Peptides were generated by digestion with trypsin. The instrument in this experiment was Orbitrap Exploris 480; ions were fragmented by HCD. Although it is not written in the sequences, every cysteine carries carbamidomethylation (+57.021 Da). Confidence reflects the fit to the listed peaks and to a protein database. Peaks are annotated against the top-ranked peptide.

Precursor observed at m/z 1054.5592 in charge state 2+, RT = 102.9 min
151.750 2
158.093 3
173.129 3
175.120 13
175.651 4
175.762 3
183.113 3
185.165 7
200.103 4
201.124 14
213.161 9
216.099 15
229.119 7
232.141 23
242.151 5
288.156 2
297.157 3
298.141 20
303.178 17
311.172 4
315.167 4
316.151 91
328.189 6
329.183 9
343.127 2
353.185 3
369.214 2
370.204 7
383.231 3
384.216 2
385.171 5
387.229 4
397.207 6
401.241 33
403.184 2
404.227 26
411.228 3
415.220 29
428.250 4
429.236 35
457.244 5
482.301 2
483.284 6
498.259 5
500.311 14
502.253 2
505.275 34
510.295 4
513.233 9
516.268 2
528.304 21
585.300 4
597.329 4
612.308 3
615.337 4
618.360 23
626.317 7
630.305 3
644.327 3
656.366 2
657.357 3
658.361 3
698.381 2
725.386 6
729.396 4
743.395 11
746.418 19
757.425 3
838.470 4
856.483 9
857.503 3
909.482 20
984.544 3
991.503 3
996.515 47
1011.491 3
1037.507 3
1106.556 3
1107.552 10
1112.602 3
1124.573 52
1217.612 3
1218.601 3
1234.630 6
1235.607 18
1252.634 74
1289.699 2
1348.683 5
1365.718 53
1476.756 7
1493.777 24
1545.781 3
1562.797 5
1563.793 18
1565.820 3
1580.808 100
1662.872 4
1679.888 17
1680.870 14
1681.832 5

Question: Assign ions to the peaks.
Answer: y1+ = 175.120, y2+ = 232.141, y3+ = 303.178, y4+ = 404.227, y5+ = 505.275, y6+ = 618.360, y7+ = 746.418, y8+ = 909.482, y9+ = 996.515, y10+ = 1124.573, y11+ = 1252.634, y12+ = 1365.718, y13+ = 1493.777, y14+ = 1580.808, y15+ = 1679.888, b2+ = 201.124, b3+ = 316.151, b4+ = 429.236, b5+ = 528.304, b6+ = 615.337, b7+ = 743.395, b8+ = 856.483, b9+ = 984.544, b10+ = 1112.602, y1-NH3+ = 158.093, y7-NH3+ = 729.396, y10-H2O+ = 1106.556, y10-NH3+ = 1107.552, y11-H2O+ = 1234.630, y11-NH3+ = 1235.607, y12-NH3+ = 1348.683, y13-NH3+ = 1476.756, y14-H2O+ = 1562.797, y14-NH3+ = 1563.793, b2-H2O+ = 183.113, b3-H2O+ = 298.141, b4-H2O+ = 411.228, b5-H2O+ = 510.295, b6-H2O+ = 597.329, b7-H2O+ = 725.386, b8-H2O+ = 838.470, a2+ = 173.129, a3+ = 288.156, a4+ = 401.241, a5+ = 500.311, internal-LV-CO = 185.165, internal-LV = 213.161, internal-SQ = 216.099, internal-DL = 229.119, internal-QL = 242.151, internal-VSQ-H2O = 297.157, internal-SQL-H2O = 311.172, internal-VSQ = 315.167, internal-DLV = 328.189, internal-SQL = 329.183, internal-SDLV = 415.220, internal-LVSQ = 428.250, internal-SQLQ = 457.244

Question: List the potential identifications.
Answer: LSDLVSQLQQSYQLTTAGR
Estimated probability: 0.99